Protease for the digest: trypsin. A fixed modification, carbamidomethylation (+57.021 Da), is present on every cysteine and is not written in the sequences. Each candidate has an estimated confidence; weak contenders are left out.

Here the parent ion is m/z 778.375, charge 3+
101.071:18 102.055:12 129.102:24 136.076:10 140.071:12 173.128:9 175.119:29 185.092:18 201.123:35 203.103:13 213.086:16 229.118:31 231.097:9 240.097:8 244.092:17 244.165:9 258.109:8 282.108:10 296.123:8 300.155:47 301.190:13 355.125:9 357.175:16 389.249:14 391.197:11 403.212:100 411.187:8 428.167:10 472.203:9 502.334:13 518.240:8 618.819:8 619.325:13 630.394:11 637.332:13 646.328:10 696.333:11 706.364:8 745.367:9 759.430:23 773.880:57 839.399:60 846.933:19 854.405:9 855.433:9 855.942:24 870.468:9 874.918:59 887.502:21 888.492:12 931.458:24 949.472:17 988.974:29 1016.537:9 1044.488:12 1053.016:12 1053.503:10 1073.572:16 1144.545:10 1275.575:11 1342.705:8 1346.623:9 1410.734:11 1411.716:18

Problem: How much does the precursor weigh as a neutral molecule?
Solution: (m/z − 1.00728) × 3 = 2332.103 Da.

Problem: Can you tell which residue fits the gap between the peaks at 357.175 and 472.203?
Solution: The gap comes to 115.028. The residue that fits is aspartate (D), residue mass 115.027.

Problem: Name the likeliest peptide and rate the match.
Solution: VEQDLAMGTDAEGEKIKDPMR, probability 0.99

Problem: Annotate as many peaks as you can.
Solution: 175.119 (y1+), 403.212 (y3+), 518.240 (y4+), 646.328 (y5+), 887.502 (y7+), 1073.572 (y9+), 637.332 (y11++), 745.367 (y13++), 773.880 (y14++), 839.399 (y15++), 874.918 (y16++), 931.458 (y17++), 988.974 (y18++), 1053.016 (y19++), 229.118 (b2+), 357.175 (b3+), 472.203 (b4+), 1044.488 (y19-NH3++), 201.123 (a2+), 185.092 (internal DP-CO), 213.086 (internal DP), 240.097 (internal EQ-H2O), 244.092 (internal QD), 258.109 (internal EQ), 300.155 (internal DLA), 101.071 (immonium Q), 102.055 (immonium E)